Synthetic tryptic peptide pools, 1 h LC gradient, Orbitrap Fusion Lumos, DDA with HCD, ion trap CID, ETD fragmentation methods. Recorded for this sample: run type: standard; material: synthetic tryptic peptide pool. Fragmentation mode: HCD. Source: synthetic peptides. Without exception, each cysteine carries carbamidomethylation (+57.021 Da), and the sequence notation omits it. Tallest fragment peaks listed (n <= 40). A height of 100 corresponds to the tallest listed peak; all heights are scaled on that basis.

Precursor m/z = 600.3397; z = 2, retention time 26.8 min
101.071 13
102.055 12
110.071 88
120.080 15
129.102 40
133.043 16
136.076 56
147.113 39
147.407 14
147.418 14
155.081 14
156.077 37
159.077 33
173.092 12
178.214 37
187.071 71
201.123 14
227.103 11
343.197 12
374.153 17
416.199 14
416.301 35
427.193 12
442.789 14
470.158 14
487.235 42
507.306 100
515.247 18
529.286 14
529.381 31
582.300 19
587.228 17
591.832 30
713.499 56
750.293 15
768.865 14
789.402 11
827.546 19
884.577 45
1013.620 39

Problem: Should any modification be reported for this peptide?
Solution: No reportable modification.

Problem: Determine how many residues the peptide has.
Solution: 11 residues long.

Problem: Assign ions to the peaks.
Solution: E immonium = 102.055; y1-H2O = 129.102; y1 = 147.113; a2 = 159.077; b2 = 187.071; y3 = 416.301; y8²⁺ = 442.789; b5-NH3 = 470.158; y9²⁺ = 507.306; y4 = 529.381; prec-NH3²⁺ = 591.832; y6 = 713.499; y7 = 827.546; y8 = 884.577; y9 = 1013.620

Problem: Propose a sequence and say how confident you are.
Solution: GEEGNIAIRIK
Estimated confidence: almost certain
Competing matches: none

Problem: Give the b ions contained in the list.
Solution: b2.

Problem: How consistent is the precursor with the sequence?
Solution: The calculated m/z is 600.3408, so the error is -1.8 ppm.

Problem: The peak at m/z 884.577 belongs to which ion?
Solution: m/z: 884.577 | Ion: y8 | Description: the last 8 residues (GNIAIRIK), charge 1+